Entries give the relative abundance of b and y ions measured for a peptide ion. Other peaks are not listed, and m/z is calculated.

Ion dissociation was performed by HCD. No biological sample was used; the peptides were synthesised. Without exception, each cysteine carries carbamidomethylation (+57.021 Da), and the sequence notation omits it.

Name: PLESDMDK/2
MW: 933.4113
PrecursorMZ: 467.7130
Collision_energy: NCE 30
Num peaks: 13
147.113 26 y1
211.144 35 b2
262.140 18 y2
340.187 11 b3
393.180 28 y3
427.219 2 b4
508.207 8 y4
542.246 12 b5
595.239 34 y5
673.286 3 b6
724.282 100 y6
788.313 6 b7
837.366 86 y7

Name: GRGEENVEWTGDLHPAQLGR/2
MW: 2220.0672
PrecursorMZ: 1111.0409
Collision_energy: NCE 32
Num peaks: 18
175.119 15 y1
529.237 19 b5
544.320 11 y5
641.373 36 y6
778.432 11 y7
790.858 8 b14++
871.390 17 b8
891.516 100 y8
938.932 11 b17++
995.474 8 b18++
1023.985 9 b19++
1057.470 10 b9
1063.564 8 y10
1164.612 12 y11
1330.566 94 b12
1350.691 19 y12
1443.650 8 b13
1580.709 21 b14

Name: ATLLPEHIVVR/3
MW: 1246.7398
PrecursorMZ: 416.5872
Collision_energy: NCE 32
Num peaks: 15
173.092 21 b2
175.119 40 y1
274.187 8 y2
312.203 58 y5++
373.256 35 y3
376.724 9 y6++
381.711 9 b7++
425.251 100 y7++
481.793 16 y8++
486.340 45 y4
623.399 56 y5
752.441 38 y6
762.414 5 b7
849.494 84 y7
962.578 3 y8

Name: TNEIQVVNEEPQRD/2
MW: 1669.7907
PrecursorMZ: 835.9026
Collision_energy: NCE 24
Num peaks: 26
216.098 29 b2
290.146 10 y2
345.140 100 b3
418.204 3 y3
458.225 44 b4
515.257 98 y4
586.283 26 b5
607.294 4 y10++
644.300 34 y5
663.836 4 y11++
685.352 41 b6
728.357 3 y12++
769.384 8 b13++
773.342 18 y6
784.420 22 b7
887.385 75 y7
898.463 3 b8
986.454 71 y8
1027.505 9 b9
1085.522 44 y9
1156.548 12 b10
1213.581 60 y10
1253.601 1 b11
1326.665 16 y11
1381.659 1 b12
1455.707 6 y12

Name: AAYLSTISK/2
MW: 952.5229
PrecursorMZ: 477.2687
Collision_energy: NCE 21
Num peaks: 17
143.081 48 b2
147.113 2 y1
234.145 7 y2
306.145 41 b3
347.229 2 y3
406.232 97 y7++
419.229 10 b4
441.750 7 y8++
448.277 9 y4
506.261 2 b5
535.309 80 y5
607.309 1 b6
648.393 68 y6
720.393 1 b7
807.425 1 b8
811.456 100 y7
882.493 10 y8

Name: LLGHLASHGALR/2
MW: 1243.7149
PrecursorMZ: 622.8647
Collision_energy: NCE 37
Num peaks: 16
175.119 48 y1
227.175 6 b2
288.203 3 y2
412.741 5 y8++
416.262 10 y4
421.256 21 b4
481.270 19 y9++
509.781 21 y10++
534.340 7 b5
553.320 14 y5
566.323 11 y11++
640.353 36 y6
711.390 100 y7
824.474 76 y8
961.533 7 y9
1018.554 27 y10

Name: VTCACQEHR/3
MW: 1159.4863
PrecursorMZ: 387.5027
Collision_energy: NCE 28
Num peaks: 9
175.119 62 y1
312.178 47 y2
365.158 15 y5++
441.220 21 y3
480.692 79 y7++
531.216 100 y8++
569.279 19 y4
729.310 54 y5
800.347 78 y6

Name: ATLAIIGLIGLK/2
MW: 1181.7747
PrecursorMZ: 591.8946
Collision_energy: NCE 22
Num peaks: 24
147.113 7 y1
173.092 18 b2
260.197 5 y2
286.176 20 b3
317.218 20 y3
357.213 63 b4
413.792 5 y8++
430.302 11 y4
449.310 1 y9++
470.297 56 b5
505.852 33 y10++
543.386 12 y5
556.376 4 y11++
583.381 42 b6
600.408 92 y6
640.403 5 b7
713.492 100 y7
753.487 7 b8
826.576 63 y8
866.571 4 b9
897.613 48 y9
923.592 3 b10
1010.697 19 y10
1036.677 2 b11

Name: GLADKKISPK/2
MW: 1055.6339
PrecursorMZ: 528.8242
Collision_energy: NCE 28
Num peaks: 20
147.113 11 y1
171.113 58 b2
242.150 16 b3
244.166 68 y2
331.198 41 y3
350.739 16 y6++
357.177 21 b4
408.253 22 y7++
443.771 100 y8++
444.282 50 y4
455.771 8 b9++
500.314 19 y9++
572.377 38 y5
613.367 13 b6
700.472 40 y6
726.451 39 b7
813.483 51 b8
815.499 46 y7
886.536 83 y8
910.536 3 b9

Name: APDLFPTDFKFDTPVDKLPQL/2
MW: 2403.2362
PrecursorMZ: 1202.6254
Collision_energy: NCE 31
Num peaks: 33
169.097 4 b2
260.160 9 y2
284.124 24 b3
357.213 100 y3
397.208 29 b4
470.297 11 y4
544.277 25 b5
598.392 5 y5
641.329 1 b6
713.419 3 y6
742.377 1 b7
857.404 4 b8
903.933 2 b16++
909.540 5 y8
930.991 6 y16++
967.980 2 b17++
1010.588 6 y9
1024.522 14 b18++
1061.067 1 y18++
1073.049 1 b19++
1118.580 1 y19++
1132.567 3 b10
1272.683 2 y11
1279.636 2 b11
1394.663 7 b12
1400.778 3 y12
1495.710 5 b13
1547.847 4 y13
1691.832 2 b15
1763.921 1 y15
1806.859 3 b16
1860.974 11 y16
1934.953 3 b17

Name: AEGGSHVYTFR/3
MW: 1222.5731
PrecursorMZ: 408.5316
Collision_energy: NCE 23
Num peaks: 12
175.119 2 y1
201.087 15 b2
270.114 1 b6++
322.187 1 y2
411.716 5 y6++
423.235 3 y3
455.233 2 y7++
483.743 3 y8++
512.254 100 y9++
576.775 20 y10++
586.298 7 y4
685.367 7 y5